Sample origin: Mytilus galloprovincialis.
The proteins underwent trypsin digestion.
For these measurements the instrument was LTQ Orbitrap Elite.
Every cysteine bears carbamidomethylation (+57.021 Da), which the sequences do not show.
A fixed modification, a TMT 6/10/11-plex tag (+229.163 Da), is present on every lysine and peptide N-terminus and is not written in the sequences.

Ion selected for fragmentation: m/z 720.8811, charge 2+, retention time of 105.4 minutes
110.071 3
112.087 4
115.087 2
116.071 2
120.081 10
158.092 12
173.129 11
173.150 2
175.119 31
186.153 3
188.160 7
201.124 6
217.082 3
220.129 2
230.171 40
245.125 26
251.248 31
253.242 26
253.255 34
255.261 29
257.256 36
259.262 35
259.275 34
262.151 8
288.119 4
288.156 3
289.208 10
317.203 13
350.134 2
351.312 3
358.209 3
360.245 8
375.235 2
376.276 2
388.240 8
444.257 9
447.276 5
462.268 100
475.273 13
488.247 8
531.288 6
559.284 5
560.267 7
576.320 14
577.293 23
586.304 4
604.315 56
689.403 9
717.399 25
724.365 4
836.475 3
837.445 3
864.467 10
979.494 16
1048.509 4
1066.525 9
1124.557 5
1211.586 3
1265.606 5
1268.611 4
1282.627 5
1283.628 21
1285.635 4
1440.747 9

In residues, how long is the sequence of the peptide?
It contains 11 residues.

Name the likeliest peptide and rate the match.
SASEIFN[Deamidated]SISR [0.99]

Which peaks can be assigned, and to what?
immonium R-NH3 = 112.087, immonium F = 120.081, y1-NH3 = 158.092, int(SI-CO) = 173.129, y1 = 175.119, int(SI) = 201.124, int(SE) = 217.082, whole tag = 230.171, y2-NH3 = 245.125, y2 = 262.151, int(ASE) = 288.119, int(SIS) = 288.156, a1 = 289.208, b1 = 317.203, int(FN[Deamidated]S) = 350.134, y3-NH3 = 358.209, a2 = 360.245, y3 = 375.235, b2 = 388.240, y4-H2O = 444.257, a3 = 447.276, y4 = 462.268, b3 = 475.273, y5-H2O = 559.284, y5-NH3 = 560.267, a4 = 576.320, y5 = 577.293, b4-H2O = 586.304, b4 = 604.315, a5 = 689.403, b5 = 717.399, y6 = 724.365, a6 = 836.475, y7 = 837.445, b6 = 864.467, b7 = 979.494, b8-H2O = 1048.509, b8 = 1066.525, y10 = 1124.557, parent = 1440.747

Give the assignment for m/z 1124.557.
The identity of the m/z 1124.557 peak is y10: the last 10 residues (ASEIFNSISR), charge 1+.

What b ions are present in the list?
b1, b2, b3, b4, b5, b6, b7 and b8.

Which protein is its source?
Uncharacterized protein (MGAL_10B060635, A0A8B6GB76), residues 380 to 390.